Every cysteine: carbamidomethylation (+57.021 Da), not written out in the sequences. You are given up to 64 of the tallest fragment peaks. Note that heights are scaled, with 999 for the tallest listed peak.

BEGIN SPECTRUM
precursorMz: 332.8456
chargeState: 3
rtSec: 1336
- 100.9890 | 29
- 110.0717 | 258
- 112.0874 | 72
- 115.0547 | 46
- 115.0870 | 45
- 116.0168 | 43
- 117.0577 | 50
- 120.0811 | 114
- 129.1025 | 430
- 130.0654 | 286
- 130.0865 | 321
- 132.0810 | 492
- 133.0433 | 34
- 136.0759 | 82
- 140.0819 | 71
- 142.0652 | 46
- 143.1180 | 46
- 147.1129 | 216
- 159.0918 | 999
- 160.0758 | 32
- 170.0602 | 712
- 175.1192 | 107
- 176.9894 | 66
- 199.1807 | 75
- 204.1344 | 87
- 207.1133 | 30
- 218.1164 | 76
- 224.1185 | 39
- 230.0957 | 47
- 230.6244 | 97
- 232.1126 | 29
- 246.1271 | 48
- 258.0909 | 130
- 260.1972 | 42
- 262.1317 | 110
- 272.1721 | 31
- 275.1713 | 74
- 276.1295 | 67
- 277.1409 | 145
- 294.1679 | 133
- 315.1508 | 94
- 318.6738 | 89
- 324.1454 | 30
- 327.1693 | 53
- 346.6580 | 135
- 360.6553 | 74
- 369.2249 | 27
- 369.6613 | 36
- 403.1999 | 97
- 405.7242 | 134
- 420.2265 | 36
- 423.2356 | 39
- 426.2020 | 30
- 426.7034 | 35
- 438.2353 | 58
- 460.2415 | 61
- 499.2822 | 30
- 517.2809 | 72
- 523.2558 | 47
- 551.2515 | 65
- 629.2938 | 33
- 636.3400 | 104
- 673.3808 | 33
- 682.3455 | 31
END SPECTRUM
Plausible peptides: {"WHRPCLK": "secure, 99%"}
Modifications: only the fixed ones | Monoisotopic mass: 995.5123 Da | Bond coverage: 6 of 6 | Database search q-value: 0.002 | Protein match: Cysteine rich protein 1 (CRIP1, A0A3Q2KSQ5) | Location: 61-67 | Species: Equus caballus | Cleavage: one end was not made by the enzyme | Order not shown by the fragments: none
Peak labels:
W immonium	159.0918
y1-H2O	129.1025
y1-NH3	130.0865
H immonium	110.0717
y1	147.1129
y6++	405.7242
y3-NH3	403.1999
b5-NH3++	360.6553
y4	517.2809
R-NH3 immonium	112.0874
int. HRPC	551.2515
prec-NH3+++	327.1693
y2	260.1972
y3	420.2265
C(cam) immonium	133.0433
y5	673.3808
b2	324.1454
b3-NH3++	232.1126

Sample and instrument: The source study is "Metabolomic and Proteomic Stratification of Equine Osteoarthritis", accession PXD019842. The biological material was derived from Equus caballus. Synovial fluid from horses with varying osteoarthritis severity was analysed by label-free proteomics, both native and after ProteoMiner depletion. The study aims to find protein markers that stratify osteoarthritis severity. Conditions of this sample: material: synovial fluid; extract: native (no depletion). Proteins were subjected to digestion with trypsin. Note that the instrument was Q Exactive.